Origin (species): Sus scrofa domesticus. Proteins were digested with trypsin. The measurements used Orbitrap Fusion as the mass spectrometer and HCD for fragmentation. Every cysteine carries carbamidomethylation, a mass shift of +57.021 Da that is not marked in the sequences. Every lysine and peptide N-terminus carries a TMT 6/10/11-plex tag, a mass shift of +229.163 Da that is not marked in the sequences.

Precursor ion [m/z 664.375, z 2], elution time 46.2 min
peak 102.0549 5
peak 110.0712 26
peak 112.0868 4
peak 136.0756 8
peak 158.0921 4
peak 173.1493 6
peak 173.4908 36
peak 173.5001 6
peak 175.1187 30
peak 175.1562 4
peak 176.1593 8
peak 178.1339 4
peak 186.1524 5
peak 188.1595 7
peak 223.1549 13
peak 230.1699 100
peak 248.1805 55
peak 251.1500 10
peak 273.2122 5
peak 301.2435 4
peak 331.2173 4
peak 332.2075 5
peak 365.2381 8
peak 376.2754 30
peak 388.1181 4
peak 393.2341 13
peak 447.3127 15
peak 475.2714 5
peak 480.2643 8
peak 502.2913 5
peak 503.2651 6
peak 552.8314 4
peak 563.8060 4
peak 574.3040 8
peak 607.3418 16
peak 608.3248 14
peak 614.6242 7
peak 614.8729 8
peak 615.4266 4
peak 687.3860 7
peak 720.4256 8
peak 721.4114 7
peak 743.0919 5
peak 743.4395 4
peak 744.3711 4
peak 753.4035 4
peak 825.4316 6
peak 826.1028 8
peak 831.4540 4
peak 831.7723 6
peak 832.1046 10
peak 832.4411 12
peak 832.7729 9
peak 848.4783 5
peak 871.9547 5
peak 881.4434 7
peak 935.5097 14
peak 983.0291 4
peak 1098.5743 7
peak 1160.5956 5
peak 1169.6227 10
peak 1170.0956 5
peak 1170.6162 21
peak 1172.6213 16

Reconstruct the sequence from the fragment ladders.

The neutral mass calculated from the precursor m/z 664.375 and charge 2+ is 1326.735 Da.

y ladder as read from the C-terminus, with water plus a proton (19.018) as the base:
y1 376.2754: +357.2576 = K(+229.16)
y2 447.3127: +71.0373 = A
y3 607.3418: +160.0291 = C(+57.02)
y4 720.4256: +113.0838 = L/I
y5 848.4783: +128.0527 = Q
y6 935.5097: +87.0314 = S
Remainder from the last y ion to MH+: 392.23 = Y with the terminal +229.16

With a proton (1.007) as the starting point, the b ladder from the N-terminus reads:
b1 393.2341: +392.2268 = Y with the terminal +229.16
b2 480.2643: +87.0302 = S
b3 608.3248: +128.0605 = Q
b4 721.4114: +113.0866 = L/I
b5 881.4434: +160.0320 = C(+57.02)
The gap from the last b ion to the whole peptide (MH+, less water) is 428.29, which corresponds to tentatively A + K(+229.16), order unknown

The sequence assigned to this spectrum is YSQICAK, and its computed mass is 1326.737 Da. Note that the steps do not separate L from I.

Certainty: 99%
Ion assignments:
376.2754	y1
447.3127	y2
607.3418	y3
720.4256	y4
848.4783	y5
935.5097	y6
393.2341	b1
480.2643	b2
608.3248	b3
721.4114	b4
881.4434	b5
831.4540	y5-NH3
365.2381	a1
136.0756	Y immonium
230.1699	cleaved tag